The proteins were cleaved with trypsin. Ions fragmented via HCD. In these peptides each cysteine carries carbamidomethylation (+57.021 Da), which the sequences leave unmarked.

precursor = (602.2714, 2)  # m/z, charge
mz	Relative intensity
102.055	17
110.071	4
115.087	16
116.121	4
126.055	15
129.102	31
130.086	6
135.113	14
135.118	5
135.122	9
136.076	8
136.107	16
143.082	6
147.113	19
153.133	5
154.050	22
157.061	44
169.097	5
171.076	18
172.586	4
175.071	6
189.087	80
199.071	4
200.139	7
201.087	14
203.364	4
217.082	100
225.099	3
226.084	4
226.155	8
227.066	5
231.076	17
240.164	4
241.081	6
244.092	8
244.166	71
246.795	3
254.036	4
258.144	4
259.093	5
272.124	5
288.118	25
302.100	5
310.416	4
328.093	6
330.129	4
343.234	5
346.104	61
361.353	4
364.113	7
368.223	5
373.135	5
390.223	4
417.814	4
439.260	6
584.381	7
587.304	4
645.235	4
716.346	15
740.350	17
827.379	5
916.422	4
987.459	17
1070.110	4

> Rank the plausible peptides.
SEAAEEEDVPK
ID confidence: almost certain, 99%
Alternatives: -

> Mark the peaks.
102.055 is imm. E | 115.087 is int(AA-28) | 129.102 is y1-18 | 130.086 is y1-17 | 143.082 is int(AA) | 147.113 is y1 | 189.087 is a2 | 199.071 is b2-18 | 201.087 is int(EA) | 217.082 is b2 | 226.155 is y2-18 | 241.081 is int(EE-18) | 244.166 is y2 | 259.093 is int(EE) | 272.124 is int(EAA) | 288.118 is b3 | 330.129 is int(AEE) | 343.234 is y3 | 587.304 is y5 | 716.346 is y6 | 827.379 is y7-18 | 916.422 is y8 | 987.459 is y9

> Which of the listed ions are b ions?
b2 and b3.

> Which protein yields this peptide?
Large ribosomal subunit protein bL12m (Mrpl12, Q9DB15), residues 116 to 126.

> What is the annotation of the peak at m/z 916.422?
The peak at m/z 916.422 is assigned to y8, which represents the last 8 residues (AEEEDVPK), charge 1+.